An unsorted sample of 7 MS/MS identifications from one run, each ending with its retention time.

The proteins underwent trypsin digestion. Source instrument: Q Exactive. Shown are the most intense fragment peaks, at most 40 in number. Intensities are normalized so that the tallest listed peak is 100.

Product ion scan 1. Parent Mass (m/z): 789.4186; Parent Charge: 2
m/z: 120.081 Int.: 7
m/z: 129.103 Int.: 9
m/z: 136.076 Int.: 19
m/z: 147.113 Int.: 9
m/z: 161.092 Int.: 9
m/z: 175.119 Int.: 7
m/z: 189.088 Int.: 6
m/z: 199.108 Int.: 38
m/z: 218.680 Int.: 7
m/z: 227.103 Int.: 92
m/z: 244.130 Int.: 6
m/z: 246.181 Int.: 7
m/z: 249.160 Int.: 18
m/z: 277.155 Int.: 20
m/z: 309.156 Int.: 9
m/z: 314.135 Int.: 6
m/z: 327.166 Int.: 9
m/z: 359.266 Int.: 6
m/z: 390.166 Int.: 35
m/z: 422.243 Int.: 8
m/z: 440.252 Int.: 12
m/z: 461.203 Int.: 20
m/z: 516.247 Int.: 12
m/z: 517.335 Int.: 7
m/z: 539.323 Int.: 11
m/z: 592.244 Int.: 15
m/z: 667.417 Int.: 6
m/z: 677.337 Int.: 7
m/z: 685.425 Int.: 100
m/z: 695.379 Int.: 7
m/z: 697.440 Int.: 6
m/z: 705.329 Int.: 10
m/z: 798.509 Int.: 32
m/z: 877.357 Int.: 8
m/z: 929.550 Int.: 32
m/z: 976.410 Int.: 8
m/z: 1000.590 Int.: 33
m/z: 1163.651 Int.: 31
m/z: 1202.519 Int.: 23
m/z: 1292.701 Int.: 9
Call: TSPEYAMLPAGTIVK
Certainty: confident
Peaks accounted for:
m/z: 120.081 Int.: 7 "unknown"
m/z: 129.103 Int.: 9 "y1-H2O+"
m/z: 136.076 Int.: 19 "Imm-Y"
m/z: 147.113 Int.: 9 "y1+"
m/z: 161.092 Int.: 9 "a2+"
m/z: 175.119 Int.: 7 "unknown"
m/z: 189.088 Int.: 6 "b2+"
m/z: 199.108 Int.: 38 "int PE-CO"
m/z: 218.680 Int.: 7 "unknown"
m/z: 227.103 Int.: 92 "int PE"
m/z: 244.130 Int.: 6 "unknown"
m/z: 246.181 Int.: 7 "y2+"
m/z: 249.160 Int.: 18 "unknown"
m/z: 277.155 Int.: 20 "unknown"
m/z: 309.156 Int.: 9 "unknown"
m/z: 314.135 Int.: 6 "int SPE"
m/z: 327.166 Int.: 9 "int PAGT"
m/z: 359.266 Int.: 6 "y3+"
m/z: 390.166 Int.: 35 "int PEY"
m/z: 422.243 Int.: 8 "unknown"
m/z: 440.252 Int.: 12 "int PAGTI"
m/z: 461.203 Int.: 20 "int PEYA"
m/z: 516.247 Int.: 12 "unknown"
m/z: 517.335 Int.: 7 "y5+"
m/z: 539.323 Int.: 11 "int PAGTIV"
m/z: 592.244 Int.: 15 "int PEYAM"
m/z: 667.417 Int.: 6 "y7-H2O+"
m/z: 677.337 Int.: 7 "unknown"
m/z: 685.425 Int.: 100 "y7+"
m/z: 695.379 Int.: 7 "y13++"
m/z: 697.440 Int.: 6 "unknown"
m/z: 705.329 Int.: 10 "int PEYAML"
m/z: 798.509 Int.: 32 "y8+"
m/z: 877.357 Int.: 8 "unknown"
m/z: 929.550 Int.: 32 "y9+"
m/z: 976.410 Int.: 8 "unknown"
m/z: 1000.590 Int.: 33 "y10+"
m/z: 1163.651 Int.: 31 "y11+"
m/z: 1202.519 Int.: 23 "unknown"
m/z: 1292.701 Int.: 9 "y12+"
RT: 38.1 min

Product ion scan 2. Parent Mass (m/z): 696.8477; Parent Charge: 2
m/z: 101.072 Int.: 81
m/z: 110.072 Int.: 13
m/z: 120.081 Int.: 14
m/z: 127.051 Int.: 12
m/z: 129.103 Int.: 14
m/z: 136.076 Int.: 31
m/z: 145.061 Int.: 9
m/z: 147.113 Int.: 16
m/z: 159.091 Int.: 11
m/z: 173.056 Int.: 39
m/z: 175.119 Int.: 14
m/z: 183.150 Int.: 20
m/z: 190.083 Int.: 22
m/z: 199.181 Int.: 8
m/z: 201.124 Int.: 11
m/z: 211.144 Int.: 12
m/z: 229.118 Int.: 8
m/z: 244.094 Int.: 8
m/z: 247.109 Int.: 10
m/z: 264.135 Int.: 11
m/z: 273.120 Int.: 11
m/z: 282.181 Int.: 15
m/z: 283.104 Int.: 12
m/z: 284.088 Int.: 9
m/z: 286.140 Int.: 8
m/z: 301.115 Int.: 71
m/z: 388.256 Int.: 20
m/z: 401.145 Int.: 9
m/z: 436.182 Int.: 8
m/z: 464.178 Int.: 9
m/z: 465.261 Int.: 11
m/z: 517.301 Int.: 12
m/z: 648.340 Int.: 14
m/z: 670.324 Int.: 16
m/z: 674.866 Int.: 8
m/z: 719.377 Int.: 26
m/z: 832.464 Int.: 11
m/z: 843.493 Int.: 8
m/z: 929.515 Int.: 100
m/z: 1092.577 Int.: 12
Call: GDQYPIAMEGALK
Certainty: confident
Peaks accounted for:
m/z: 101.072 Int.: 81 "Imm-Q"
m/z: 110.072 Int.: 13 "unknown"
m/z: 120.081 Int.: 14 "unknown"
m/z: 127.051 Int.: 12 "unknown"
m/z: 129.103 Int.: 14 "y1-H2O+"
m/z: 136.076 Int.: 31 "Imm-Y"
m/z: 145.061 Int.: 9 "a2+"
m/z: 147.113 Int.: 16 "y1+"
m/z: 159.091 Int.: 11 "unknown"
m/z: 173.056 Int.: 39 "b2+"
m/z: 175.119 Int.: 14 "unknown"
m/z: 183.150 Int.: 20 "int PI-CO"
m/z: 190.083 Int.: 22 "unknown"
m/z: 199.181 Int.: 8 "unknown"
m/z: 201.124 Int.: 11 "unknown"
m/z: 211.144 Int.: 12 "int PI"
m/z: 229.118 Int.: 8 "unknown"
m/z: 244.094 Int.: 8 "int DQ"
m/z: 247.109 Int.: 10 "unknown"
m/z: 264.135 Int.: 11 "unknown"
m/z: 273.120 Int.: 11 "a3+"
m/z: 282.181 Int.: 15 "int PIA"
m/z: 283.104 Int.: 12 "b3-H2O+"
m/z: 284.088 Int.: 9 "b3-NH3+"
m/z: 286.140 Int.: 8 "unknown"
m/z: 301.115 Int.: 71 "b3+"
m/z: 388.256 Int.: 20 "y4+"
m/z: 401.145 Int.: 9 "unknown"
m/z: 436.182 Int.: 8 "a4+"
m/z: 464.178 Int.: 9 "b4+"
m/z: 465.261 Int.: 11 "y9++"
m/z: 517.301 Int.: 12 "y5+"
m/z: 648.340 Int.: 14 "y6+"
m/z: 670.324 Int.: 16 "unknown"
m/z: 674.866 Int.: 8 "unknown"
m/z: 719.377 Int.: 26 "y7+"
m/z: 832.464 Int.: 11 "y8+"
m/z: 843.493 Int.: 8 "unknown"
m/z: 929.515 Int.: 100 "y9+"
m/z: 1092.577 Int.: 12 "y10+"
RT: 34.9 min

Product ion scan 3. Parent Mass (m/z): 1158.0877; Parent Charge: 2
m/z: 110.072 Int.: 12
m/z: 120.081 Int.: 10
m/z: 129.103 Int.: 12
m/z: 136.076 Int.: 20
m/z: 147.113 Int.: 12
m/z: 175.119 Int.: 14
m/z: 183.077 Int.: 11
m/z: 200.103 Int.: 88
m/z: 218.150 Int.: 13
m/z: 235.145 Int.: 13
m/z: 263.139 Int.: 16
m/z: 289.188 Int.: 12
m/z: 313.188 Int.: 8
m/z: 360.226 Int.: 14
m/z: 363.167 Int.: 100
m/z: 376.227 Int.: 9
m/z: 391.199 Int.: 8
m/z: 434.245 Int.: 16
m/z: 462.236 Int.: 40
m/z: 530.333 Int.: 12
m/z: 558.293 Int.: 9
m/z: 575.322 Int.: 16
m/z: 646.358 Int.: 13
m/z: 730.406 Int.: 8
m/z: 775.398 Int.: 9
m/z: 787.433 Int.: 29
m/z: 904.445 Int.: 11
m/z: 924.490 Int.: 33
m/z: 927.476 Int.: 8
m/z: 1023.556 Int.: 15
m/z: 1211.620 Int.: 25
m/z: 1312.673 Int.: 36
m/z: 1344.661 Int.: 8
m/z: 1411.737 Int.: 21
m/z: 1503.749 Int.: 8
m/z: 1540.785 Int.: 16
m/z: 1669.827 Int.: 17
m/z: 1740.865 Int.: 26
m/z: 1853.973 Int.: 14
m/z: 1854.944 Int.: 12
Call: AQYVLAEEVTGMVHGAEGLAAAK
Certainty: confident
Peaks accounted for:
m/z: 110.072 Int.: 12 "Imm-H"
m/z: 120.081 Int.: 10 "unknown"
m/z: 129.103 Int.: 12 "y1-H2O+"
m/z: 136.076 Int.: 20 "Imm-Y"
m/z: 147.113 Int.: 12 "y1+"
m/z: 175.119 Int.: 14 "unknown"
m/z: 183.077 Int.: 11 "b2-NH3+"
m/z: 200.103 Int.: 88 "b2+"
m/z: 218.150 Int.: 13 "y2+"
m/z: 235.145 Int.: 13 "int YV-CO"
m/z: 263.139 Int.: 16 "int YV"
m/z: 289.188 Int.: 12 "y3+"
m/z: 313.188 Int.: 8 "int GLAA"
m/z: 360.226 Int.: 14 "y4+"
m/z: 363.167 Int.: 100 "b3+"
m/z: 376.227 Int.: 9 "int YVL"
m/z: 391.199 Int.: 8 "int QYV"
m/z: 434.245 Int.: 16 "unknown"
m/z: 462.236 Int.: 40 "b4+"
m/z: 530.333 Int.: 12 "y6+"
m/z: 558.293 Int.: 9 "b5-NH3+"
m/z: 575.322 Int.: 16 "b5+"
m/z: 646.358 Int.: 13 "b6+"
m/z: 730.406 Int.: 8 "y8+"
m/z: 775.398 Int.: 9 "b7+"
m/z: 787.433 Int.: 29 "y9+"
m/z: 904.445 Int.: 11 "b8+"
m/z: 924.490 Int.: 33 "y10+"
m/z: 927.476 Int.: 8 "y19++"
m/z: 1023.556 Int.: 15 "y11+"
m/z: 1211.620 Int.: 25 "y13+"
m/z: 1312.673 Int.: 36 "y14+"
m/z: 1344.661 Int.: 8 "unknown"
m/z: 1411.737 Int.: 21 "y15+"
m/z: 1503.749 Int.: 8 "unknown"
m/z: 1540.785 Int.: 16 "y16+"
m/z: 1669.827 Int.: 17 "y17+"
m/z: 1740.865 Int.: 26 "y18+"
m/z: 1853.973 Int.: 14 "unknown"
m/z: 1854.944 Int.: 12 "unknown"
RT: 53.6 min

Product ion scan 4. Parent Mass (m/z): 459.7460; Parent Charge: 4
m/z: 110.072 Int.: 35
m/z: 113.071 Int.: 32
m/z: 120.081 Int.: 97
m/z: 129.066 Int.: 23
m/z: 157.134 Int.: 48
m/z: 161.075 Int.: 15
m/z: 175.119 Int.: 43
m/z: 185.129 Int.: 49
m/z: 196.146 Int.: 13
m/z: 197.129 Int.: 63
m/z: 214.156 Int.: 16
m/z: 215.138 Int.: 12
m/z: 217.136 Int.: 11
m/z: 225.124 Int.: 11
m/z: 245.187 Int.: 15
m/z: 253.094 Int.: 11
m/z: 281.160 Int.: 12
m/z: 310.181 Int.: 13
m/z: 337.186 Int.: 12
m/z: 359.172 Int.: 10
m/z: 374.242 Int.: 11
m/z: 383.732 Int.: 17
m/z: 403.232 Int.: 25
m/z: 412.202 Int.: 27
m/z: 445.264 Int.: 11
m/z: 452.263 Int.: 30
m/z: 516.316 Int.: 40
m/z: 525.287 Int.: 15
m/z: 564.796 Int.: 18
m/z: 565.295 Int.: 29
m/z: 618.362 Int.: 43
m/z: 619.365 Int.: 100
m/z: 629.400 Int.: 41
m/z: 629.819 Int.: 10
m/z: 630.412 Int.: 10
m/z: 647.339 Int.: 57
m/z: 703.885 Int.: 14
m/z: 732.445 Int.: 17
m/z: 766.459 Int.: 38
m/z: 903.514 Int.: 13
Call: QIGMIFQDHHLLLDR
Certainty: confident
Peaks accounted for:
m/z: 110.072 Int.: 35 "Imm-H"
m/z: 113.071 Int.: 32 "unknown"
m/z: 120.081 Int.: 97 "Imm-F"
m/z: 129.066 Int.: 23 "unknown"
m/z: 157.134 Int.: 48 "unknown"
m/z: 161.075 Int.: 15 "unknown"
m/z: 175.119 Int.: 43 "y1+"
m/z: 185.129 Int.: 49 "unknown"
m/z: 196.146 Int.: 13 "unknown"
m/z: 197.129 Int.: 63 "unknown"
m/z: 214.156 Int.: 16 "a2+"
m/z: 215.138 Int.: 12 "unknown"
m/z: 217.136 Int.: 11 "unknown"
m/z: 225.124 Int.: 11 "b2-NH3+"
m/z: 245.187 Int.: 15 "unknown"
m/z: 253.094 Int.: 11 "int DH"
m/z: 281.160 Int.: 12 "b3-H2O+"
m/z: 310.181 Int.: 13 "unknown"
m/z: 337.186 Int.: 12 "unknown"
m/z: 359.172 Int.: 10 "unknown"
m/z: 374.242 Int.: 11 "unknown"
m/z: 383.732 Int.: 17 "y6++"
m/z: 403.232 Int.: 25 "y3+"
m/z: 412.202 Int.: 27 "b4-H2O+"
m/z: 445.264 Int.: 11 "unknown"
m/z: 452.263 Int.: 30 "y7++"
m/z: 516.316 Int.: 40 "y4+"
m/z: 525.287 Int.: 15 "b5-H2O+"
m/z: 564.796 Int.: 18 "y9-H2O++"
m/z: 565.295 Int.: 29 "y9-NH3++"
m/z: 618.362 Int.: 43 "unknown"
m/z: 619.365 Int.: 100 "unknown"
m/z: 629.400 Int.: 41 "y5+"
m/z: 629.819 Int.: 10 "unknown"
m/z: 630.412 Int.: 10 "unknown"
m/z: 647.339 Int.: 57 "y10++"
m/z: 703.885 Int.: 14 "y11++"
m/z: 732.445 Int.: 17 "unknown"
m/z: 766.459 Int.: 38 "y6+"
m/z: 903.514 Int.: 13 "y7+"
RT: 40.5 min

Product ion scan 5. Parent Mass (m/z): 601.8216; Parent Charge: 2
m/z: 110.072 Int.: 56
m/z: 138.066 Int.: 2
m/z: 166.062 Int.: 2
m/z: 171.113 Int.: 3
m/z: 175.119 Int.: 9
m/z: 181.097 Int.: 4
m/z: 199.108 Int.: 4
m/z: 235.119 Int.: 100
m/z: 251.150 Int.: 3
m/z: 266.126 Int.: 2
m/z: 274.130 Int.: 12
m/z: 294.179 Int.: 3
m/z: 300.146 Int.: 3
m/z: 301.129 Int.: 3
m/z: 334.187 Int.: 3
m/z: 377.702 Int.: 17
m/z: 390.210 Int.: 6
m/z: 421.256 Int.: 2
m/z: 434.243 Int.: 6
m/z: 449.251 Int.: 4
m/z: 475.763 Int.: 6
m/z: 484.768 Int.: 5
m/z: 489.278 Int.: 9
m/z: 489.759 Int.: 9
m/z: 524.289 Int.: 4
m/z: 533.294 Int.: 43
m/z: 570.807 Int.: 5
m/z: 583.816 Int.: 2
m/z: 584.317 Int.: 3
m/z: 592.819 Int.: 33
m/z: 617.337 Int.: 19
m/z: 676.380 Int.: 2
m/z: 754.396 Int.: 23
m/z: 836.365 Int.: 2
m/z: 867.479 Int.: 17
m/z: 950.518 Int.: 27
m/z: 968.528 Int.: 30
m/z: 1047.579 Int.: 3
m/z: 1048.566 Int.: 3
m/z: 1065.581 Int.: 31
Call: HPTLHQVSQR
Certainty: confident
Peaks accounted for:
m/z: 110.072 Int.: 56 "Imm-H"
m/z: 138.066 Int.: 2 "unknown"
m/z: 166.062 Int.: 2 "unknown"
m/z: 171.113 Int.: 3 "int PT-CO"
m/z: 175.119 Int.: 9 "y1+"
m/z: 181.097 Int.: 4 "int PT-H2O"
m/z: 199.108 Int.: 4 "int PT"
m/z: 235.119 Int.: 100 "b2+"
m/z: 251.150 Int.: 3 "int LH"
m/z: 266.126 Int.: 2 "int HQ"
m/z: 274.130 Int.: 12 "unknown"
m/z: 294.179 Int.: 3 "unknown"
m/z: 300.146 Int.: 3 "unknown"
m/z: 301.129 Int.: 3 "unknown"
m/z: 334.187 Int.: 3 "unknown"
m/z: 377.702 Int.: 17 "y6++"
m/z: 390.210 Int.: 6 "y3+"
m/z: 421.256 Int.: 2 "a4+"
m/z: 434.243 Int.: 6 "y7++"
m/z: 449.251 Int.: 4 "b4+"
m/z: 475.763 Int.: 6 "y8-H2O++"
m/z: 484.768 Int.: 5 "y8++"
m/z: 489.278 Int.: 9 "y4+"
m/z: 489.759 Int.: 9 "unknown"
m/z: 524.289 Int.: 4 "y9-H2O++"
m/z: 533.294 Int.: 43 "y9++"
m/z: 570.807 Int.: 5 "unknown"
m/z: 583.816 Int.: 2 "unknown"
m/z: 584.317 Int.: 3 "unknown"
m/z: 592.819 Int.: 33 "precursor-H2O++"
m/z: 617.337 Int.: 19 "y5+"
m/z: 676.380 Int.: 2 "int PTLHQV"
m/z: 754.396 Int.: 23 "y6+"
m/z: 836.365 Int.: 2 "unknown"
m/z: 867.479 Int.: 17 "y7+"
m/z: 950.518 Int.: 27 "y8-H2O+"
m/z: 968.528 Int.: 30 "y8+"
m/z: 1047.579 Int.: 3 "y9-H2O+"
m/z: 1048.566 Int.: 3 "unknown"
m/z: 1065.581 Int.: 31 "y9+"
RT: 14.6 min

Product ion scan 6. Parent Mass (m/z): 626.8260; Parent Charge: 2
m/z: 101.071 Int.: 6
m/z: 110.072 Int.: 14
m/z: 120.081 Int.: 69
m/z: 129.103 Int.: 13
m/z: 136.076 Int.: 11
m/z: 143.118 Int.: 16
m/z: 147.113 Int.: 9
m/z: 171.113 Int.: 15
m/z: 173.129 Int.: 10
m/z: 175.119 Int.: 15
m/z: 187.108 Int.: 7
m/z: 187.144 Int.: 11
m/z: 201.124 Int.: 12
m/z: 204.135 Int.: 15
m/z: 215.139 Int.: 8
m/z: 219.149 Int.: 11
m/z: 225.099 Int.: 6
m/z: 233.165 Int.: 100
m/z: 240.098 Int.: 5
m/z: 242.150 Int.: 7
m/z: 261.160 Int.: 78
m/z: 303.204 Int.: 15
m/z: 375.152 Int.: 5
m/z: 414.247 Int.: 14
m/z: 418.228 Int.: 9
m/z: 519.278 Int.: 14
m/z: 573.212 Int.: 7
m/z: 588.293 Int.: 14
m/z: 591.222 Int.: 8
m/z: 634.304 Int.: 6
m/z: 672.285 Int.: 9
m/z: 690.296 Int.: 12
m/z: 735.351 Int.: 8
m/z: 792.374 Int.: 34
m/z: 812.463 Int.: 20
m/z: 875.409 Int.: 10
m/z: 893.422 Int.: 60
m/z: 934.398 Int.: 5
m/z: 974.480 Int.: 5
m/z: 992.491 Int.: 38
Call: LFVTGTDTDVGK
Certainty: confident
Peaks accounted for:
m/z: 101.071 Int.: 6 "unknown"
m/z: 110.072 Int.: 14 "unknown"
m/z: 120.081 Int.: 69 "Imm-F"
m/z: 129.103 Int.: 13 "y1-H2O+"
m/z: 136.076 Int.: 11 "unknown"
m/z: 143.118 Int.: 16 "unknown"
m/z: 147.113 Int.: 9 "y1+"
m/z: 171.113 Int.: 15 "unknown"
m/z: 173.129 Int.: 10 "int VT-CO"
m/z: 175.119 Int.: 15 "unknown"
m/z: 187.108 Int.: 7 "y2-NH3+"
m/z: 187.144 Int.: 11 "unknown"
m/z: 201.124 Int.: 12 "int VT"
m/z: 204.135 Int.: 15 "y2+"
m/z: 215.139 Int.: 8 "unknown"
m/z: 219.149 Int.: 11 "unknown"
m/z: 225.099 Int.: 6 "unknown"
m/z: 233.165 Int.: 100 "a2+"
m/z: 240.098 Int.: 5 "unknown"
m/z: 242.150 Int.: 7 "unknown"
m/z: 261.160 Int.: 78 "b2+"
m/z: 303.204 Int.: 15 "y3+"
m/z: 375.152 Int.: 5 "int TGTD"
m/z: 414.247 Int.: 14 "unknown"
m/z: 418.228 Int.: 9 "y4+"
m/z: 519.278 Int.: 14 "y5+"
m/z: 573.212 Int.: 7 "unknown"
m/z: 588.293 Int.: 14 "unknown"
m/z: 591.222 Int.: 8 "unknown"
m/z: 634.304 Int.: 6 "y6+"
m/z: 672.285 Int.: 9 "unknown"
m/z: 690.296 Int.: 12 "unknown"
m/z: 735.351 Int.: 8 "y7+"
m/z: 792.374 Int.: 34 "y8+"
m/z: 812.463 Int.: 20 "unknown"
m/z: 875.409 Int.: 10 "y9-H2O+"
m/z: 893.422 Int.: 60 "y9+"
m/z: 934.398 Int.: 5 "unknown"
m/z: 974.480 Int.: 5 "y10-H2O+"
m/z: 992.491 Int.: 38 "y10+"
RT: 28.1 min

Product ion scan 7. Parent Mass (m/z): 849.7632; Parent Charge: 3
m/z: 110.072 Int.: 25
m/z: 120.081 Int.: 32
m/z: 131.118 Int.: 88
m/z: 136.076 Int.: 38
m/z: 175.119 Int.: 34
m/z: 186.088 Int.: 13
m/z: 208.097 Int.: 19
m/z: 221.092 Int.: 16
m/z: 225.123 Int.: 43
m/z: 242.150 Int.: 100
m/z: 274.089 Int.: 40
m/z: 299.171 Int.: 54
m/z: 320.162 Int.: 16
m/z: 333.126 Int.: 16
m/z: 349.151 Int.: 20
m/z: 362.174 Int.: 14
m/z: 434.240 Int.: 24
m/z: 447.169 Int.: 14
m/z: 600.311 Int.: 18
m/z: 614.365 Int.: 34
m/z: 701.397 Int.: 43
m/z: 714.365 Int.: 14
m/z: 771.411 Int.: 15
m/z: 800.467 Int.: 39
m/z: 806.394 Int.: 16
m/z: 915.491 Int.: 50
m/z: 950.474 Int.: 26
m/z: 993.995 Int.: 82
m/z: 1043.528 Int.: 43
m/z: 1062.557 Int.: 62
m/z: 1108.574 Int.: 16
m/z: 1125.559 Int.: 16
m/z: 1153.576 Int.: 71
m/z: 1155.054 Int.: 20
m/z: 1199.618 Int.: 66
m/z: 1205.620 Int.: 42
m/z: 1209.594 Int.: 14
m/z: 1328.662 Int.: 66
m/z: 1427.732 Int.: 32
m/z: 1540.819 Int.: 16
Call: LQGYVSTEELVEHFDVSPQTIR
Certainty: confident
Peaks accounted for:
m/z: 110.072 Int.: 25 "Imm-H"
m/z: 120.081 Int.: 32 "Imm-F"
m/z: 131.118 Int.: 88 "unknown"
m/z: 136.076 Int.: 38 "Imm-Y"
m/z: 175.119 Int.: 34 "y1+"
m/z: 186.088 Int.: 13 "int QG"
m/z: 208.097 Int.: 19 "unknown"
m/z: 221.092 Int.: 16 "int GY"
m/z: 225.123 Int.: 43 "b2-NH3+"
m/z: 242.150 Int.: 100 "b2+"
m/z: 274.089 Int.: 40 "unknown"
m/z: 299.171 Int.: 54 "b3+"
m/z: 320.162 Int.: 16 "int GYV"
m/z: 333.126 Int.: 16 "unknown"
m/z: 349.151 Int.: 20 "int QGY"
m/z: 362.174 Int.: 14 "int FDV"
m/z: 434.240 Int.: 24 "unknown"
m/z: 447.169 Int.: 14 "unknown"
m/z: 600.311 Int.: 18 "y10++"
m/z: 614.365 Int.: 34 "y5+"
m/z: 701.397 Int.: 43 "y6+"
m/z: 714.365 Int.: 14 "y12++"
m/z: 771.411 Int.: 15 "unknown"
m/z: 800.467 Int.: 39 "y7+"
m/z: 806.394 Int.: 16 "unknown"
m/z: 915.491 Int.: 50 "y8+"
m/z: 950.474 Int.: 26 "y16++"
m/z: 993.995 Int.: 82 "y17++"
m/z: 1043.528 Int.: 43 "y18++"
m/z: 1062.557 Int.: 62 "y9+"
m/z: 1108.574 Int.: 16 "unknown"
m/z: 1125.559 Int.: 16 "unknown"
m/z: 1153.576 Int.: 71 "y20++"
m/z: 1155.054 Int.: 20 "unknown"
m/z: 1199.618 Int.: 66 "y10+"
m/z: 1205.620 Int.: 42 "unknown"
m/z: 1209.594 Int.: 14 "unknown"
m/z: 1328.662 Int.: 66 "y11+"
m/z: 1427.732 Int.: 32 "y12+"
m/z: 1540.819 Int.: 16 "y13+"
RT: 47.7 min